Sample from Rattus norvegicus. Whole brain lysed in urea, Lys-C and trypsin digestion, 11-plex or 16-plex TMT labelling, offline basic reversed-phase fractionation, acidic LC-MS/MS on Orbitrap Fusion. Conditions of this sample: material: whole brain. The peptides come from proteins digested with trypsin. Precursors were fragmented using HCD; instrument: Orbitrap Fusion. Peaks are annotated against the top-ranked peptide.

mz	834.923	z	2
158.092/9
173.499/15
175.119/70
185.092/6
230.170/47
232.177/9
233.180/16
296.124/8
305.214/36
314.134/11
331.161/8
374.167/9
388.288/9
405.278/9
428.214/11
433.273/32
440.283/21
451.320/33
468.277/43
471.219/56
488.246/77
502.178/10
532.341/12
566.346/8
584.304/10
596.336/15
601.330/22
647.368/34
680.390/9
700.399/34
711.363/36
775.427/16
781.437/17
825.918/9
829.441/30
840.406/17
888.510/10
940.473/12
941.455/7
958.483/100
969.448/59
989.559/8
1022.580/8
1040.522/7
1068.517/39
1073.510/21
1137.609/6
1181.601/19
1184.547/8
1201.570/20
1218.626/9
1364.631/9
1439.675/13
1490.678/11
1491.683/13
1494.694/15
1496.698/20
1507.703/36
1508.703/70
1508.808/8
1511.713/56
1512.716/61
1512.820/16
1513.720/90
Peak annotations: y1+ +R at 175.12; y4+ +PSE at 488.25; y5+ +L at 601.33; y6+ +V at 700.40; y7+ +E at 829.44; y8+ +E at 958.48; y9+ +D at 1073.51; y10+ +Q at 1201.57; b1+ +[+304.2071]-Y at 468.28; b2+ +Q at 596.34; b3+ +D at 711.36; b4+ +E at 840.41; b5+ +E at 969.45; b6+ +V at 1068.52; b7+ +L at 1181.60; y1-NH3+ at 158.09; y3-NH3+ at 374.17; y4-NH3+ at 471.22; y5-NH3+ at 584.30; y8-H2O+ at 940.47; y8-NH3+ at 941.46; y10-NH3+ at 1184.55; a1+ at 440.28; a6+ at 1040.52; prec-H2O++ at 825.92; int. PS at 185.09; int. PSE-H2O at 296.12; int. PSE at 314.13; int. QDEE at 502.18; cleaved tag at 305.21
Candidate peptides:
1. [+304.2071]-YQDEEVLPSER, probability 0.99
Mods: a TMTpro tag on the N-terminus
Calculated mass: 1667.8327 Da
Intensity explained: 52%
Bond coverage: 8 of 10
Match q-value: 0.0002
Precursor neutral mass: 1667.831 Da
Stretches of unproven order: P8-E10
Probable second peptide in the scan: [+304.2071]-QVDQLTNDK[+304.2071], charge 2, m/z 834.97; its peaks: y1+ at 451.32; b2+ at 532.34; y2+ at 566.35; b3+ at 647.37; y3+ at 680.39; b4+ at 775.43; y4+ at 781.44; b5+ at 888.51; b6+ at 989.56; y6+ at 1022.58; y7+ at 1137.61; b8+ at 1218.63